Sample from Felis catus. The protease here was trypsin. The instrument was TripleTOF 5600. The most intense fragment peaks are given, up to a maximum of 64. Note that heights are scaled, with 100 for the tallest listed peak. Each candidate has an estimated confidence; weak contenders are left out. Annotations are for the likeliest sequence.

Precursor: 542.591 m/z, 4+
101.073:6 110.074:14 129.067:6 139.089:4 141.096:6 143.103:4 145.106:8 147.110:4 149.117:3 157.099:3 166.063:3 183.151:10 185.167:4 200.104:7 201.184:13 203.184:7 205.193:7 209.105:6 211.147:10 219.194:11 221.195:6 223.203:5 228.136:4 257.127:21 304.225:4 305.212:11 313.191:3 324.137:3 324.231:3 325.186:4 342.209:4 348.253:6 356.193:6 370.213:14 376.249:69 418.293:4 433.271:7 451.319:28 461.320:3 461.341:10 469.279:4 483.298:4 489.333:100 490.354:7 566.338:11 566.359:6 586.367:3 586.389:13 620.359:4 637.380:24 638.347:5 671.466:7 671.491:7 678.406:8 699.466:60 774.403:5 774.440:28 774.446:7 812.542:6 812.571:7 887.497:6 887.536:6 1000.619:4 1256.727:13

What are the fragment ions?
451.319 y1
566.338 y2
637.380 y3
774.440 y4
887.536 y5
1000.619 y6
1256.727 y9
678.406 y10^2
376.249 b1
489.333 b2
586.389 b3
699.466 b4
812.542 b5
620.359 y3-NH3
348.253 a1
461.341 a2
129.067 int. GA
200.104 int. AQ
209.105 int. HA
228.136 int. VGA
356.193 int. VGAQ
110.074 immonium H
305.212 whole tag

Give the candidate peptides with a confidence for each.
[+304.2054]-ALPLIVGAQLIHADK[+304.2054]
Certainty: 99%
Close rivals: none

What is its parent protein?
Heterochromatin protein 1-binding protein 3 (HP1BP3, A0ABI8A7Z1), residues 15 to 29.

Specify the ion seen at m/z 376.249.
The m/z 376.249 peak is b1, meaning the first residue (A), charge 1+.

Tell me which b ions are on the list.
b1, b2, b3, b4 and b5.

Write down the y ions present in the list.
y1, y2, y3, y4, y5, y6, y9 and y10.